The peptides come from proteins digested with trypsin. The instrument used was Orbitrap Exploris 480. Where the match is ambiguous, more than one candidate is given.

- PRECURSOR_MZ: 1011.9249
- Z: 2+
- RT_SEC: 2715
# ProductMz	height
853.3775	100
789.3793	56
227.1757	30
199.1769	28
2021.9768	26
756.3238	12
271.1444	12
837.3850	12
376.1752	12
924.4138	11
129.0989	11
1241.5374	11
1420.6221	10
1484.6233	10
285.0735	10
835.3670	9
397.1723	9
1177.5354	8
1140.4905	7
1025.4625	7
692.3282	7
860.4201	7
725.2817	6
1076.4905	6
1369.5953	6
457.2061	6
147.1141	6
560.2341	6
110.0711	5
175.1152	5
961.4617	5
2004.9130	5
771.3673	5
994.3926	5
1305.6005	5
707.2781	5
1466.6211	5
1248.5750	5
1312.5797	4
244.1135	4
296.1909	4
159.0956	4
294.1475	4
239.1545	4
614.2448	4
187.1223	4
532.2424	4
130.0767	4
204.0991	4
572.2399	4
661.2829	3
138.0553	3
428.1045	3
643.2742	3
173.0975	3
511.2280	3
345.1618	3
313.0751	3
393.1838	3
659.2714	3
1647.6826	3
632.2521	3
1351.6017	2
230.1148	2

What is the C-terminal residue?
Lysine, K.

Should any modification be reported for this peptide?
Yes, the peptide bears methylthio (MMTS) blocking on C3, deamidation on N5 and oxidation on M17.

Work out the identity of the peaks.
147.1141 is y(1); 227.1757 is b(2); 230.1148 is int. GAT; 294.1475 is y(2); 376.1752 is b(3); 397.1723 is int. PPSD; 560.2341 is int. PPSDY; 572.2399 is y(4); 659.2714 is y(5); 692.3282 is y(6)-CH4SO; 756.3238 is y(6); 789.3793 is y(7)-CH4SO; 835.3670 is y(7)-H2O; 853.3775 is y(7); 860.4201 is y(8)-CH4SO; 924.4138 is y(8); 961.4617 is y(9)-CH4SO; 1025.4625 is y(9); 1076.4905 is y(10)-CH4SO; 1140.4905 is y(10); 1177.5354 is y(11)-CH4SO; 1241.5374 is y(11); 1248.5750 is y(12)-CH4SO; 1305.6005 is y(13)-CH4SO; 1312.5797 is y(12); 1369.5953 is y(13); 1420.6221 is y(14)-CH4SO; 1466.6211 is y(14)-H2O; 1484.6233 is y(14); 1647.6826 is y(15)

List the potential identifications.
LLC[+45.9877]YN[+0.9840]GATDTAPPSDYM[+15.9949]K (confidence 99%)

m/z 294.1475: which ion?
The ion y(2) accounts for m/z 294.1475: the last 2 residues (MK), charge 1+.

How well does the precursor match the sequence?
The calculated value is m/z 1011.9283, and the resulting error is -3.4 ppm.

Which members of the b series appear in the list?
b2 and b3.